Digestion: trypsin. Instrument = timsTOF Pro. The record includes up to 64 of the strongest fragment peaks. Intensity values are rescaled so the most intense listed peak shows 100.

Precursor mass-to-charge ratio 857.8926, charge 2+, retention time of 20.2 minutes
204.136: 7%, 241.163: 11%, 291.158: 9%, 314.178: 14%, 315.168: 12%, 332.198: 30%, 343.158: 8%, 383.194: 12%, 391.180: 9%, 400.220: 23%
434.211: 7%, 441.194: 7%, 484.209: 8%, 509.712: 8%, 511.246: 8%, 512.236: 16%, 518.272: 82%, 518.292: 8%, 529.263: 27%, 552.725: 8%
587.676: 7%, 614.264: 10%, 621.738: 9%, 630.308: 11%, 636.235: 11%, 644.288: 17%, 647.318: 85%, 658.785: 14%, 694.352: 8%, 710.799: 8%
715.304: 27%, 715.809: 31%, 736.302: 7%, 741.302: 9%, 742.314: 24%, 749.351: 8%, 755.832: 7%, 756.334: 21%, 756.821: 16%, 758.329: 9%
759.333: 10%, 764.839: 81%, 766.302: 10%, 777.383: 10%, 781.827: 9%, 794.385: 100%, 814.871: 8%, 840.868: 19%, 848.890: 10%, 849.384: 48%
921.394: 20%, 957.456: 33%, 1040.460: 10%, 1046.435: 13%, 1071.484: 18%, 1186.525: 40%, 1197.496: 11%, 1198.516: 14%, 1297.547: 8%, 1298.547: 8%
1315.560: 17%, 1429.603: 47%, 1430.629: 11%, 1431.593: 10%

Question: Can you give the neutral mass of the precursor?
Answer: A neutral mass of 1713.771 Da follows from (m/z − 1.00728) × 2.

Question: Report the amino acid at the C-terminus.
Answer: It is lysine (K).

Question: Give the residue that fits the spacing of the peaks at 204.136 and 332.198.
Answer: The gap comes to 128.062. The residue that fits is glutamine (Q), residue mass 128.059.

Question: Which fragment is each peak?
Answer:
- 204.136: y2
- 332.198: y3
- 518.272: y4
- 647.318: y5
- 794.385: y6
- 957.456: y7
- 1071.484: y8
- 1186.525: y9
- 1315.560: y10
- 1429.603: y11
- 715.304: y11^2
- 764.839: y12^2
- 400.220: b4
- 529.263: b5
- 644.288: b6
- 758.329: b7
- 921.394: b8
- 1197.496: b10
- 315.168: y3-17
- 1297.547: y10-18
- 1298.547: y10-17
- 755.832: y12-18^2
- 756.334: y12-17^2
- 383.194: b4-17
- 511.246: b5-18
- 512.236: b5-17
- 741.302: b7-17
- 848.890: parent-18^2
- 849.384: parent-17^2
- 715.809: y11^2 M+1

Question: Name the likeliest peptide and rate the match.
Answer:
* SVVNEDNYFEWQGK (99%)

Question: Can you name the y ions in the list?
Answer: y2, y3, y4, y5, y6, y7, y8, y9, y10, y11 and y12.

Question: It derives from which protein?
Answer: Beta-glucosidase-like protein NCA3, mitochondrial (BOH78_0700, A0A099NWG8, Pichia kudriavzevii), residues 261 to 274; the same sequence is also encoded elsewhere (other genes: 2).

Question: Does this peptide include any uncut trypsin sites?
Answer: Missed sites: 0.